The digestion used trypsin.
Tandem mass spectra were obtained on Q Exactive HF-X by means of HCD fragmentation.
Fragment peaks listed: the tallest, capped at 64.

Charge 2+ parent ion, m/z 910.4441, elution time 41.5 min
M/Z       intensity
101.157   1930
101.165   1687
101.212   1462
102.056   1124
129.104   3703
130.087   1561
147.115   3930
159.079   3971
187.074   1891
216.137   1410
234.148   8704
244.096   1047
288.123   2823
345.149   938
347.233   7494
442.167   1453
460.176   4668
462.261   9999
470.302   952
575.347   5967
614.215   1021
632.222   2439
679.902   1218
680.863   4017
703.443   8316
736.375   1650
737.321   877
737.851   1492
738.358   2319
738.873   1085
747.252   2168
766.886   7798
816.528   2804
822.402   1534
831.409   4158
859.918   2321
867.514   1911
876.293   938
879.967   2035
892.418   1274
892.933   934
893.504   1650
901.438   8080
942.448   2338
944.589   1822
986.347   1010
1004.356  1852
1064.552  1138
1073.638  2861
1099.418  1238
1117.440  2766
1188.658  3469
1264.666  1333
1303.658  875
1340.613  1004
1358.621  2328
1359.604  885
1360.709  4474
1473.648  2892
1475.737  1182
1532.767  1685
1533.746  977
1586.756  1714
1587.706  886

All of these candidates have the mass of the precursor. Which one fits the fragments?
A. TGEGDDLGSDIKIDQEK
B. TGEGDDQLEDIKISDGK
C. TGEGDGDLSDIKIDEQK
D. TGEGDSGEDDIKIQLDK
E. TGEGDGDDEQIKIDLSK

E, sequence TGEGDGDDEQIKIDLSK.

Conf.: 99%
Fragment matches: 102.056 = Imm-E; 129.104 = y1-H2O; 130.087 = y1-NH3; 147.115 = y1; 159.079 = b2; 187.074 = internal GE; 216.137 = y2-H2O; 234.148 = y2; 244.096 = internal GEG; 288.123 = b3; 345.149 = b4; 347.233 = y3; 442.167 = b5-H2O; 460.176 = b5; 462.261 = y4; 470.302 = internal IKID; 575.347 = y5; 614.215 = b7-H2O; 632.222 = b7; 680.863 = y12++; 703.443 = y6; 747.252 = b8; 766.886 = y14++; 816.528 = y7; 822.402 = y15-H2O++; 831.409 = y15++; 859.918 = y16++; 876.293 = b9; 901.438 = precursor-H2O++; 944.589 = y8; 986.347 = b10-H2O; 1004.356 = b10; 1073.638 = y9; 1117.440 = b11; 1188.658 = y10; 1340.613 = b13-H2O; 1358.621 = b13; 1360.709 = y12; 1473.648 = b14; 1475.737 = y13; 1532.767 = y14